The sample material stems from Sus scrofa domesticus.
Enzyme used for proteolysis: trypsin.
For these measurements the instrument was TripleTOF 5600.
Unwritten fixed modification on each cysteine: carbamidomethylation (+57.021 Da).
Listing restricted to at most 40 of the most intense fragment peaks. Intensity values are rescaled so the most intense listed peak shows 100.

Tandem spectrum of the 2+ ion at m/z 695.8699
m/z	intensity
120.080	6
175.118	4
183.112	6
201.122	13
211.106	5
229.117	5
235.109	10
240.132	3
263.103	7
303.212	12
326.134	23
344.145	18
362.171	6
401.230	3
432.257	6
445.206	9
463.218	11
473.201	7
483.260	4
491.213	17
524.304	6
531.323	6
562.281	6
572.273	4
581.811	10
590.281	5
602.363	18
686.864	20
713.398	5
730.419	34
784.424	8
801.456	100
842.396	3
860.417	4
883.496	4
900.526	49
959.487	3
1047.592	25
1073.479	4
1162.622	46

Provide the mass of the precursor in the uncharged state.
1389.725 Da, found by subtracting 1.00728 from the m/z and multiplying the difference by 2.

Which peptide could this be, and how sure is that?
- EVDFVAQAVEKR (99%)

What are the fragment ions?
{"120.080": "imm(F)", "175.118": "y1", "201.122": "a2", "211.106": "b2-H2O", "229.117": "b2", "235.109": "int DF-CO", "263.103": "int DF", "303.212": "y2", "326.134": "b3-H2O", "344.145": "b3", "362.171": "int VDF", "401.230": "y7(2+)", "432.257": "y3", "463.218": "a4", "473.201": "b4-H2O", "491.213": "b4", "524.304": "y9(2+)", "531.323": "y4", "572.273": "b5-H2O", "581.811": "y10(2+)", "590.281": "b5", "602.363": "y5", "686.864": "parent-H2O(2+)", "713.398": "y6-NH3", "730.419": "y6", "784.424": "y7-NH3", "801.456": "y7", "842.396": "b8-H2O", "860.417": "b8", "883.496": "y8-NH3", "900.526": "y8", "959.487": "b9", "1047.592": "y9", "1162.622": "y10"}

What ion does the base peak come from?
Peak at m/z 801.456, assigned y7: the last 7 residues (AQAVEKR), charge 1+.